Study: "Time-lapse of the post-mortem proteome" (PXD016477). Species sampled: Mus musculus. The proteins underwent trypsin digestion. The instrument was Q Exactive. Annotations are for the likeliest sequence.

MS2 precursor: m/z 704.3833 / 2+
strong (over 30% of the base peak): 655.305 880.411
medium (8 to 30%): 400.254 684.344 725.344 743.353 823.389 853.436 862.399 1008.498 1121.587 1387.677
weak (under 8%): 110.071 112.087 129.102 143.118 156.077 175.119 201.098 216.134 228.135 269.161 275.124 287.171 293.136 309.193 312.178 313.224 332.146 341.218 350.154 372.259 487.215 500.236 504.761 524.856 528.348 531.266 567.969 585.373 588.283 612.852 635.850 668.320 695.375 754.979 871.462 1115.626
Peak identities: 110.071 is H immonium, 156.077 is y1, 216.134 is b2, 269.161 is b3-18, 275.124 is y2-18, 287.171 is b3, 293.136 is y2, 313.224 is internal-KAL, 332.146 is y3-18, 350.154 is y3, 372.259 is a4, 400.254 is b4, 487.215 is y4, 500.236 is internal-PAHGH, 504.761 is y10^2, 528.348 is b5, 531.266 is internal-PAPAHG, 585.373 is b6, 655.305 is y6, 695.375 is p-18^2, 823.389 is y8, 880.411 is y9, 1008.498 is y10, 1115.626 is b12, 1121.587 is y11
Putative peptide: SKALKGPAPAHGHH
Posterior probability: 0.99
Precursor mass error: -0.8 ppm; Protein: ATP synthase F(0) complex subunit j, mitochondrial (Atp5mj, P56379); Organism: Mus musculus; Neutral mass: 1406.752 Da; Order not shown by the fragments: S1-K2, P7-A8, P9-A10